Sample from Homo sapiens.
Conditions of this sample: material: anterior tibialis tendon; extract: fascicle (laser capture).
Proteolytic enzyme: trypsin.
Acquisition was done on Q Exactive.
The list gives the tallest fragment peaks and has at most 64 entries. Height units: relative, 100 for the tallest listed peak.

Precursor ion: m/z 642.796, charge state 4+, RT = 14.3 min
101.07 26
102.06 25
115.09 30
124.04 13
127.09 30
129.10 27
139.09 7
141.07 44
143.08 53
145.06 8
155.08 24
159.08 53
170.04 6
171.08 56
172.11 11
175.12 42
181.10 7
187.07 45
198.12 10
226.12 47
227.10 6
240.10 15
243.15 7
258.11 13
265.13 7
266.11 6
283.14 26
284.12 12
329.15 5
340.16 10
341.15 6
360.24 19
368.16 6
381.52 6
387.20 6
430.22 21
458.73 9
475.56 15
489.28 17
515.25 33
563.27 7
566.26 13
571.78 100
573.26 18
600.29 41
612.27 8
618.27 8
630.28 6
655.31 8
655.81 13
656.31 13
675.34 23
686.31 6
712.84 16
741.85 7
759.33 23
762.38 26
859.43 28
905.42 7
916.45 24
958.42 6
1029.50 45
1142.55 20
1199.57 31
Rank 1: GESGNKGEP(+15.99)GSAGPQGP(+15.99)P(+15.99)GPSGEEGKR
Assignment confidence: moderate
Neutral mass: 2567.155 Da
Interpreted peaks: 175.12 is y1, 360.24 is y3, 489.28 is y4, 675.34 is y6, 762.38 is y7, 859.43 is y8, 430.22 is y8^2+, 916.45 is y9, 458.73 is y9^2+, 1029.50 is y10, 515.25 is y10^2+, 1142.55 is y11, 571.78 is y11^2+, 381.52 is y11^3+, 1199.57 is y12, 600.29 is y12^2+, 712.84 is y14^2+, 475.56 is y14^3+, 905.42 is y19^2+, 187.07 is b2, 573.26 is b6, 630.28 is b7, 759.33 is b8, 172.11 is y3-NH3^2+, 563.27 is y11-NH3^2+, 655.31 is y13-H2O^2+, 655.81 is y13-NH3^2+, 612.27 is b7-H2O, 159.08 is a2, 127.09 is internal GP-CO, 143.08 is internal P(+15.99)G-CO, 145.06 is internal SG, 155.08 is internal GP, 171.08 is internal P(+15.99)G, 198.12 is internal PQ-CO, 226.12 is internal PQ, 227.10 is internal P(+15.99)P(+15.99), 240.10 is internal P(+15.99)GS-H2O, 243.15 is internal NK, 258.11 is internal P(+15.99)GS, 283.14 is internal GPQ, 284.12 is internal GP(+15.99)P(+15.99), 329.15 is internal P(+15.99)GSA, 340.16 is internal GPQG, 341.15 is internal GP(+15.99)P(+15.99)G, 387.20 is internal SGNK, 566.26 is internal PQGP(+15.99)P(+15.99)G, 101.07 is Imm-Q, 102.06 is Imm-E, 656.31 is y13-NH3^2+ M+1